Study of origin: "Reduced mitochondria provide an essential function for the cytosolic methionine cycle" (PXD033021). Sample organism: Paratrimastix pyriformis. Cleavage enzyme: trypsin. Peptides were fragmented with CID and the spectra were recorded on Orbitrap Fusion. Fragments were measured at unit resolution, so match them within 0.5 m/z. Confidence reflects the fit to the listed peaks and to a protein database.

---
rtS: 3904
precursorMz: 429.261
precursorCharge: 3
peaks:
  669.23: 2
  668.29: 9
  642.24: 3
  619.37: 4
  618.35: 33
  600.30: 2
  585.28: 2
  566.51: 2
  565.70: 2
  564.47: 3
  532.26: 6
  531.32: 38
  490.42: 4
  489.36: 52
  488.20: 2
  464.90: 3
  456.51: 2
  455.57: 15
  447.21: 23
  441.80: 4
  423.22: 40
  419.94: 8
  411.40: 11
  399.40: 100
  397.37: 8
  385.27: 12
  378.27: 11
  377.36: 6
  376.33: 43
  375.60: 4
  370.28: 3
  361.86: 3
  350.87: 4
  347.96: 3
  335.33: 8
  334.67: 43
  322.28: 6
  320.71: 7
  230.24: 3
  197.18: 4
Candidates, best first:
- [TMT6plex]-GLMHEIK[TMT6plex], 98%
Modified residues: a TMT 6/10/11-plex tag on the N-terminus and a TMT 6/10/11-plex tag on K7; Theoretical neutral mass: 1284.7630 Da; Explained intensity: 79%; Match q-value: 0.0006; From protein: Rho GTPase-activating protein 17 (PAPYR_1046, A0ABQ8UU91); Position in protein: 571-577; Species: Paratrimastix pyriformis; Measured neutral mass: 1284.761 Da
Matched peaks:
b_4++	334.67
y_1	376.33
y_1 isotope	377.36
y_4++	378.27
b_5++	399.40
precursor-H2O+++	423.22
b_6-H2O++ or b_6-NH3++	447.21
b_6++	455.57
y_2	489.36
y_2 isotope	490.42
b_3	531.32
b_3 isotope	532.26
y_3	618.35
y_3 isotope	619.37
b_4	668.29
b_4 isotope	669.23